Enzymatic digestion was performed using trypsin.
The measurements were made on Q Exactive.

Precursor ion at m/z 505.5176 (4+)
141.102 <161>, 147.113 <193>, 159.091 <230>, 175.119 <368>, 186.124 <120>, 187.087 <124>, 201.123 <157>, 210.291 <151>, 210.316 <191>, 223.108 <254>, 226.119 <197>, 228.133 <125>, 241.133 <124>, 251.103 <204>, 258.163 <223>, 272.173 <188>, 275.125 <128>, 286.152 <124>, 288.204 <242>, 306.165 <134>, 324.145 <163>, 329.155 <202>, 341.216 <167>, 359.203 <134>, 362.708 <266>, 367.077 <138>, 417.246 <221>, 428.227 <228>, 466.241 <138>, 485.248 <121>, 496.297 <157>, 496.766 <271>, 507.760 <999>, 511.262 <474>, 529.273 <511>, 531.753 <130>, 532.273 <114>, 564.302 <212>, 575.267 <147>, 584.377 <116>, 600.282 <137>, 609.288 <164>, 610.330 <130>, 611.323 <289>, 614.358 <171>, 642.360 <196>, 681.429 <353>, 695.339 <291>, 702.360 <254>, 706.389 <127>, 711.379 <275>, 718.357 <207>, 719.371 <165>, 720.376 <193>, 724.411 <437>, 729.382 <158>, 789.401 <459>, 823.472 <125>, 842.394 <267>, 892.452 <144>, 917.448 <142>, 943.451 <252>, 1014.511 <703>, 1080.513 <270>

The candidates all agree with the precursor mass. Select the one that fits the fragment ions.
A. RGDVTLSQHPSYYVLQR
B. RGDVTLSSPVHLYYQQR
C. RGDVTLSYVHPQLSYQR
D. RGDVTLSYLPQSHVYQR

Choose D, RGDVTLSYLPQSHVYQR. Matched ions (b and y): 7 for A, 7 for B, 9 for C and 14 for D.

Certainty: 0.99
Ion assignments: 175.119: y1, 286.152: y2-NH3, 329.155: b3, 428.227: b4, 466.241: y3, 507.760: y8++, 511.262: b5-H2O, 529.273: b5, 564.302: y9++, 614.358: a6, 642.360: b6, 702.360: y5, 711.379: b7-H2O, 729.382: b7, 789.401: y6, 892.452: b8, 917.448: y7, 1014.511: y8